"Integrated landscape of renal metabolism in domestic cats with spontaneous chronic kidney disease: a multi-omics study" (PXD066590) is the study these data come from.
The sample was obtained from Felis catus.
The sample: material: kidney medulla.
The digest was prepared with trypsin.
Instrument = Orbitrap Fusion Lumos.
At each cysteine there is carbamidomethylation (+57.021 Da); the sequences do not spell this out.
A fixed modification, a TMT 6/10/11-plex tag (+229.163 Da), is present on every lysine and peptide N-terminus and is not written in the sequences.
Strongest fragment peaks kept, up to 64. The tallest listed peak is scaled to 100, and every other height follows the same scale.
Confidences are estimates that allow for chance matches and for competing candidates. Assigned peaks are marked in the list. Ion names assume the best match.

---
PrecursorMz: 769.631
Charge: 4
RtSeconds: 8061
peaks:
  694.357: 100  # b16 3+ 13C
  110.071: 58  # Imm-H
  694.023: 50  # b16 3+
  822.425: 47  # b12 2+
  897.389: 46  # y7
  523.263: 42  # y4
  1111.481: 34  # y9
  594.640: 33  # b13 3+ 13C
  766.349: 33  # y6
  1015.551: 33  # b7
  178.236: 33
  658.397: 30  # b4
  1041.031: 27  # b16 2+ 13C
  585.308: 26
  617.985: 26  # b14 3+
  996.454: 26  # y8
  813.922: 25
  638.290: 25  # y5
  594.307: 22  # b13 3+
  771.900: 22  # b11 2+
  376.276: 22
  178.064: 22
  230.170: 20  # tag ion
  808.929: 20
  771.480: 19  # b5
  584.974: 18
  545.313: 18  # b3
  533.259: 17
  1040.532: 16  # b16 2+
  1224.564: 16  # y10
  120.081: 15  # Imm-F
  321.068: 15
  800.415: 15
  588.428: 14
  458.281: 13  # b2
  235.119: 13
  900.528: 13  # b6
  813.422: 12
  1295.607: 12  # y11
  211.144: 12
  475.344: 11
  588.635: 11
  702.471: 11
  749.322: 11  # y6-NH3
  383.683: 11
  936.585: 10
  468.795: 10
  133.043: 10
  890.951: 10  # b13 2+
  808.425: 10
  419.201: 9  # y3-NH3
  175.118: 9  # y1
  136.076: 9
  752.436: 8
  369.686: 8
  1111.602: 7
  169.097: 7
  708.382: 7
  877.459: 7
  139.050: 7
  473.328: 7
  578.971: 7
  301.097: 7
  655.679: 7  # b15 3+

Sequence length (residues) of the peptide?
24 residues.

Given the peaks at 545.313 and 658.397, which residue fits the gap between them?
Between the peaks lies a gap of 113.084, matching leucine or isoleucine (L/I), for which the residue mass is 113.084.

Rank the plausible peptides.
IDSLLEN[Deamidated]DRQQTHALDVMQDSFNR
Confidence: 90%
Other contenders: none in contention

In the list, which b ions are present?
b2, b3, b4, b5, b6, b7, b11, b12, b13, b14, b15 and b16.

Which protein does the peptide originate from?
Clusterin (CLU, A0ABI7ZKA1), residues 169 to 192.